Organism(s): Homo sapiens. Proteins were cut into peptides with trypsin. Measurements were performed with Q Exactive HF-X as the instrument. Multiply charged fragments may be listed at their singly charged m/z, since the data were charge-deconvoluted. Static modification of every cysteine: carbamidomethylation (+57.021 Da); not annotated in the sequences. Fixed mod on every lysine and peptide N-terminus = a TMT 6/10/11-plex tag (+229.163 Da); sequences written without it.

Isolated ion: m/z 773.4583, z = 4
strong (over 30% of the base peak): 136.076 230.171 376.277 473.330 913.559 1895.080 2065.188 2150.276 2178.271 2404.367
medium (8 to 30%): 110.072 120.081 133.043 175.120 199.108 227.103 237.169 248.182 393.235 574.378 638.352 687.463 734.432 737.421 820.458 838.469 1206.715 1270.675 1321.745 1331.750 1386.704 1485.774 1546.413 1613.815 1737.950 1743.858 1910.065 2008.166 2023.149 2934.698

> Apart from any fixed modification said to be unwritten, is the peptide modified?
No reportable modification.

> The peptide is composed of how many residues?
Its length is 19 residues.

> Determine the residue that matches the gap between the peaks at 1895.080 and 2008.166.
The residue matching the gap of 113.086 is leucine or isoleucine (L/I), residue mass 113.084.

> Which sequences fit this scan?
#1 YLLDKDDTKDIGLPEITPK | 0.99

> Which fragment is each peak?
376.277 is y(1), 473.330 is y(2), 237.169 is y(2)^2, 574.378 is y(3), 687.463 is y(4), 913.559 is y(6), 393.235 is b(1), 734.432 is b(4), 1206.715 is b(6), 1321.745 is b(7), 1895.080 is b(10), 2008.166 is b(11), 2065.188 is b(12), 2178.271 is b(13), 2404.367 is b(15), 2150.276 is a(13), 199.108 is int(TP), 227.103 is int(PE), 136.076 is imm Y, 230.171 is intact tag

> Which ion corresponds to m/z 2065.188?
Peak at m/z 2065.188, assigned b(12): the first 12 residues (YLLDKDDTKDIG), charge 1+.

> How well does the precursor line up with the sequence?
By calculation the m/z is 773.4582, which means an error of +0.2 ppm.